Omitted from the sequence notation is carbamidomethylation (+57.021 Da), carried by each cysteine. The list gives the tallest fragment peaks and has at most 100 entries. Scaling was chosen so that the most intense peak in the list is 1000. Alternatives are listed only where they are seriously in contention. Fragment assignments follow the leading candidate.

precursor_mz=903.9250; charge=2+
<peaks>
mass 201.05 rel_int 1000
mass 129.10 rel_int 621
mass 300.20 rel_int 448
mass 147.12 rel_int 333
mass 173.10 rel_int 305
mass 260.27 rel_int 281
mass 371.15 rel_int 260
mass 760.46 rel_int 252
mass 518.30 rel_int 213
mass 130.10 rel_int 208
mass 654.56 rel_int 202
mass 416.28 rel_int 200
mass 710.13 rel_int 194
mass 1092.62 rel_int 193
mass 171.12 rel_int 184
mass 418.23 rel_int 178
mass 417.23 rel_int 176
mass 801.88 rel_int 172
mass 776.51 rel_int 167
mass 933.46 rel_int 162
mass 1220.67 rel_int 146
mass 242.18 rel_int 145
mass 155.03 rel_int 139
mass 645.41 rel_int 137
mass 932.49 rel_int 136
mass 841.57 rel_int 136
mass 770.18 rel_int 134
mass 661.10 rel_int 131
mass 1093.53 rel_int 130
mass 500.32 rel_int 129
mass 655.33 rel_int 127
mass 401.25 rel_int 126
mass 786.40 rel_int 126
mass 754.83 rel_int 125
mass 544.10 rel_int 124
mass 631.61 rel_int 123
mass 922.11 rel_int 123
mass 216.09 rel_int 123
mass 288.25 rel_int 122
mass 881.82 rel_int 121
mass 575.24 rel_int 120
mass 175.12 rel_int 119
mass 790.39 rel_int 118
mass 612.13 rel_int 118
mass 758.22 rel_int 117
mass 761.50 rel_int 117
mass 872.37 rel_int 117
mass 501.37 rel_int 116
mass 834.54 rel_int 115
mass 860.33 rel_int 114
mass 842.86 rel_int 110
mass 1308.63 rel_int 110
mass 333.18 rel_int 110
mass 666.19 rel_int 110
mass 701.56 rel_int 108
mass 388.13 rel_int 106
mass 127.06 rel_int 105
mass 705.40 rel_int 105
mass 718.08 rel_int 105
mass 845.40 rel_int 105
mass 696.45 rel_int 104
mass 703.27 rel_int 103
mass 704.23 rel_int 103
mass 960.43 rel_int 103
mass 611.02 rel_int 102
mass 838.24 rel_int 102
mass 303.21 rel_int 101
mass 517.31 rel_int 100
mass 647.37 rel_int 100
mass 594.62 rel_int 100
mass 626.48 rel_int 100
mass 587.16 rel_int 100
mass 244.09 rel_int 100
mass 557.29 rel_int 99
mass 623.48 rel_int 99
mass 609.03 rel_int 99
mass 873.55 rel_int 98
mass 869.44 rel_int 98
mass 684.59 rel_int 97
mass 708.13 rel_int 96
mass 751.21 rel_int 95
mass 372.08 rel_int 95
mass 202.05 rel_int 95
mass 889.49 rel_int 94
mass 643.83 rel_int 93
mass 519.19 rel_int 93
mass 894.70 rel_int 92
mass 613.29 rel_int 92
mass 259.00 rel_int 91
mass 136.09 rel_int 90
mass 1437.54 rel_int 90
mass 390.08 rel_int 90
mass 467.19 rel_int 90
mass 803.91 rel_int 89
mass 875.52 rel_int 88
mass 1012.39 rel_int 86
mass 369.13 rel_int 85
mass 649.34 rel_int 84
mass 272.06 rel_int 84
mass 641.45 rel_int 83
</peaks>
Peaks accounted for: 147.12 -> y1 +K; 260.27 -> y2 +L; 518.30 -> y4 +EE; 647.37 -> y5 +E; 760.46 -> y6 +L; 875.52 -> y7 +D; 1092.62 -> y9 +CG; 1220.67 -> y10 +K; 611.02 -> y10^2+; 654.56 -> y11^2+ +S; 803.91 -> y14^2+ +VAE; 201.05 -> b2 +AE; 300.20 -> b3 +V; 371.15 -> b4 +A; 500.32 -> b5 +E; 587.16 -> b6 +S; 129.10 -> y1-H2O; 242.18 -> y2-H2O; 173.10 -> a2; 932.49 -> y8 or b9; 372.08 -> b4 iso1; 519.19 -> y4 iso1; 761.50 -> y6 iso1; 1093.53 -> y9 iso1
Top hit: AEVAESKCGDLEEELK
Match probability: 99%
Other possibilities: none found
Modified residues: only the fixed ones
Share of listed intensity explained: 39%
Cleavages seen: 12 of 15
Protein match: Tropomyosin beta chain (Tpm2, P58774)
Location: 183-198
Organism: Mus musculus
Residues the ladder does not order: A1-E2, C8-G9

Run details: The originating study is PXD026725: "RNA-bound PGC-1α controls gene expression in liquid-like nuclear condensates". Origin (species): Mus musculus. enzyme=trypsin. Fragments were measured at unit resolution, so match them within 0.5 m/z.